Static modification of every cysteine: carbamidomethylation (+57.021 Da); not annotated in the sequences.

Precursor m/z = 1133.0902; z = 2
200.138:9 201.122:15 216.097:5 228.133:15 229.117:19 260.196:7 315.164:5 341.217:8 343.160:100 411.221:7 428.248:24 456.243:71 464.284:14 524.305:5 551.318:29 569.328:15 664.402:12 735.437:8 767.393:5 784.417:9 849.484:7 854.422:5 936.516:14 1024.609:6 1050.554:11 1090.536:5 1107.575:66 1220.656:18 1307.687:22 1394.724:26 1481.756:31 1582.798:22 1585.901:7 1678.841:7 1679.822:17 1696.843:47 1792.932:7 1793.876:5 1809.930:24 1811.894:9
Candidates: {"DLNIINTSSSIGNSNALSGFLK": "99%"}
Chemical formula: C97H161N27O35
Error: +0.4 ppm
Bond coverage: 18 of 21
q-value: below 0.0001
Protein: Beta-ketoacyl synthase (BATR1942_00930, A0ABM9SYB9)
Measured neutral mass: 2264.166 Da
Residues whose order the peaks leave open: D1-L2, G19-F20, L21-K22
Peaks accounted for:
200.138 9 internal-LN-28
201.122 15 a_2
216.097 5 internal-NT
228.133 15 internal-LN
229.117 19 b_2
260.196 7 y_2
315.164 5 a_3
341.217 8 internal-LNI
343.160 100 b_3
411.221 7 ?
428.248 24 a_4
456.243 71 b_4
464.284 14 y_4
524.305 5 ?
551.318 29 y_5
569.328 15 b_5
664.402 12 y_6
735.437 8 y_7
767.393 5 b_7-17
784.417 9 b_7
849.484 7 y_8
854.422 5 b_8-17
936.516 14 y_9
1024.609 6 ?
1050.554 11 y_10
1090.536 5 ?
1107.575 66 y_11
1220.656 18 y_12
1307.687 22 y_13
1394.724 26 y_14
1481.756 31 y_15
1582.798 22 y_16
1585.901 7 ?
1678.841 7 y_17-18
1679.822 17 y_17-17
1696.843 47 y_17
1792.932 7 ?
1793.876 5 ?
1809.930 24 y_18
1811.894 9 ?

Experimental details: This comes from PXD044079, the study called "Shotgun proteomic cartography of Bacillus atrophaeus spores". Sample organism: Bacillus atrophaeus ATCC 9372. Experimental condition: strain: ATCC 9372; material: spores; extract: SDS-PAGE single band, trypsin digest. The digesting enzyme was trypsin. Mass spectrometer used: Q Exactive HF.